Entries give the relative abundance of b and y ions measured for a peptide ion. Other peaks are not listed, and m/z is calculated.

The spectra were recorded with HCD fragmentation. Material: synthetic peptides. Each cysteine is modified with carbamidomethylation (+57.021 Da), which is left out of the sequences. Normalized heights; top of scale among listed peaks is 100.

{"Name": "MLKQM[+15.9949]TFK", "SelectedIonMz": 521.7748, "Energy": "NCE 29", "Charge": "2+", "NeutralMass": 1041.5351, "ions": [[147.113, 100, "y1"], [245.132, 27, "b2"], [399.713, 34, "y6++"], [670.323, 30, "y5"], [798.418, 92, "y6"], [911.502, 30, "y7"]]}

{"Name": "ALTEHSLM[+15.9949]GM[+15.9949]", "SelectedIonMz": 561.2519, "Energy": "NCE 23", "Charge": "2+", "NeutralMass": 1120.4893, "ions": [[166.053, 34, "y1"], [185.128, 25, "b2"], [223.075, 84, "y2"], [286.176, 5, "b3"], [370.110, 25, "y3"], [415.219, 1, "b4"], [450.218, 3, "b8++"], [469.191, 26, "y8++"], [478.729, 8, "b9++"], [483.194, 3, "y4"], [525.733, 8, "y9++"], [570.226, 6, "y5"], [639.310, 4, "b6"], [707.285, 7, "y6"], [752.394, 21, "b7"], [836.328, 8, "y7"], [899.429, 100, "b8"], [937.375, 67, "y8"], [956.451, 35, "b9"]]}

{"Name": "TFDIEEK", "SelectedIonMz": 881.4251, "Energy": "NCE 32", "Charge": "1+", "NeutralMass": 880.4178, "ions": [[147.113, 42, "y1"], [276.155, 72, "y2"], [606.277, 100, "b5"], [735.320, 15, "b6"]]}

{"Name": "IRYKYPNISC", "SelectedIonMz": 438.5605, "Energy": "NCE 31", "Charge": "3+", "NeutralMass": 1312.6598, "ions": [[179.048, 100, "y1"], [266.081, 26, "y2"], [362.711, 15, "b5++"], [468.259, 29, "b7++"], [524.801, 17, "b8++"], [568.317, 20, "b9++"], [724.414, 25, "b5"], [935.510, 17, "b7"]]}

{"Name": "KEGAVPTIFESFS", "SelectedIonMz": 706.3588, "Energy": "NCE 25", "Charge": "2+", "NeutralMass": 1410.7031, "ions": [[106.050, 2, "y1"], [253.118, 34, "y2"], [258.145, 3, "b2"], [340.150, 13, "y3"], [386.203, 10, "b4"], [398.732, 2, "b8++"], [469.193, 7, "y4"], [472.266, 9, "b9++"], [485.272, 100, "b5"], [536.787, 17, "b10++"], [580.303, 23, "b11++"], [582.325, 2, "b6"], [616.261, 15, "y5"], [653.838, 9, "b12++"], [683.372, 9, "b7"], [729.345, 3, "y6"], [796.456, 50, "b8"], [830.393, 2, "y7"], [927.446, 49, "y8"], [943.525, 21, "b9"], [1026.514, 2, "y9"], [1072.567, 27, "b10"], [1159.599, 28, "b11"]]}

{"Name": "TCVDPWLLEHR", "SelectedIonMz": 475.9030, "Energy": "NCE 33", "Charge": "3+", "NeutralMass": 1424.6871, "ions": [[156.593, 3, "y2++"], [175.119, 42, "y1"], [262.086, 35, "b2"], [277.656, 10, "y4++"], [312.178, 54, "y2"], [334.198, 5, "y5++"], [361.154, 4, "b3"], [427.238, 7, "y6++"], [441.220, 44, "y3"], [475.764, 66, "y7++"], [476.181, 15, "b4"], [533.277, 15, "y8++"], [554.305, 100, "y4"], [573.234, 10, "b5"], [582.812, 5, "y9++"], [626.295, 1, "b10++"], [662.827, 2, "y10++"], [667.389, 71, "y5"], [759.313, 13, "b6"], [853.468, 18, "y6"], [872.397, 4, "b7"], [950.521, 19, "y7"], [1065.548, 5, "y8"]]}

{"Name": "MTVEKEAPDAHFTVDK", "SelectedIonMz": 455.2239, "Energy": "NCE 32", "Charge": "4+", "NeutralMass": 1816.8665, "ions": [[147.113, 75, "y1"], [181.108, 6, "y3++"], [233.095, 23, "b2"], [262.140, 63, "y2"], [343.838, 13, "y9+++"], [361.208, 22, "y3"], [373.695, 39, "y6++"], [409.214, 72, "y7++"], [453.230, 7, "y12+++"], [461.206, 3, "b4"], [462.256, 39, "y4"], [466.727, 12, "y8++"], [496.244, 9, "y13+++"], [515.254, 100, "y9++"], [529.267, 21, "y14+++"], [550.772, 35, "y10++"], [562.949, 28, "y15+++"], [605.282, 4, "b11++"], [609.324, 68, "y5"], [615.293, 12, "y11++"], [679.341, 26, "y12++"], [718.344, 4, "b6"], [743.862, 13, "y13++"], [746.383, 19, "y6"], [793.396, 2, "y14++"], [817.420, 14, "y7"], [932.447, 16, "y8"], [1029.500, 33, "y9"], [1100.537, 13, "y10"], [1229.580, 7, "y11"]]}

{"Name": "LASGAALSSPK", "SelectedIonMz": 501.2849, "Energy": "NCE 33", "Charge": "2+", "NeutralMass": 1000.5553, "ions": [[147.113, 5, "y1"], [185.128, 51, "b2"], [244.166, 20, "y2"], [266.160, 1, "y5++"], [272.160, 5, "b3"], [301.679, 1, "y6++"], [329.182, 2, "b4"], [331.198, 12, "y3"], [337.198, 2, "y7++"], [400.219, 14, "b5"], [409.224, 2, "y9++"], [418.230, 16, "y4"], [471.256, 4, "b6"], [531.314, 16, "y5"], [584.340, 2, "b7"], [602.351, 26, "y6"], [673.388, 12, "y7"], [730.409, 24, "y8"], [817.441, 100, "y9"], [888.479, 33, "y10"]]}

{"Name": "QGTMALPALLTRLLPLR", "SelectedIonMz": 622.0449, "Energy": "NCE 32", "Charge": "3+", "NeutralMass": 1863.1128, "ions": [[175.119, 11, "y1"], [186.087, 5, "b2"], [287.135, 5, "b3"], [385.256, 2, "y3"], [434.790, 1, "y7++"], [491.332, 1, "y8++"], [498.340, 1, "y4"], [547.874, 1, "y9++"], [583.393, 3, "y10++"], [611.424, 1, "y5"], [631.919, 100, "y11++"], [688.461, 42, "y12++"], [723.980, 53, "y13++"], [789.500, 23, "y14++"], [840.024, 16, "y15++"], [868.534, 10, "y16++"]]}

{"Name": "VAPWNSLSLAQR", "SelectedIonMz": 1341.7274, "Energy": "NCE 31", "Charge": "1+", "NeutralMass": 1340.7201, "ions": [[175.119, 100, "y1"], [374.215, 29, "y3"], [487.299, 31, "y4"], [574.331, 30, "y5"], [855.436, 27, "b8"], [1039.557, 24, "b10"], [1167.616, 31, "b11"], [1171.622, 36, "y10"]]}

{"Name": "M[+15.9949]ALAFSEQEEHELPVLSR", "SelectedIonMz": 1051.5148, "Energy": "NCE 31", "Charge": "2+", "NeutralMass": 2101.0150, "ions": [[175.119, 22, "y1"], [219.080, 38, "b2"], [262.151, 10, "y2"], [332.164, 45, "b3"], [375.235, 18, "y3"], [403.201, 20, "b4"], [571.356, 100, "y5"], [684.440, 40, "y6"], [776.884, 15, "y13++"], [813.483, 19, "y7"], [850.418, 18, "y14++"], [885.936, 11, "y15++"], [942.479, 22, "y16++"], [950.542, 33, "y8"], [1079.584, 23, "y9"], [1208.627, 9, "y10"], [1336.686, 26, "y11"], [1531.673, 13, "b13"], [1552.760, 36, "y13"], [1699.829, 29, "y14"]]}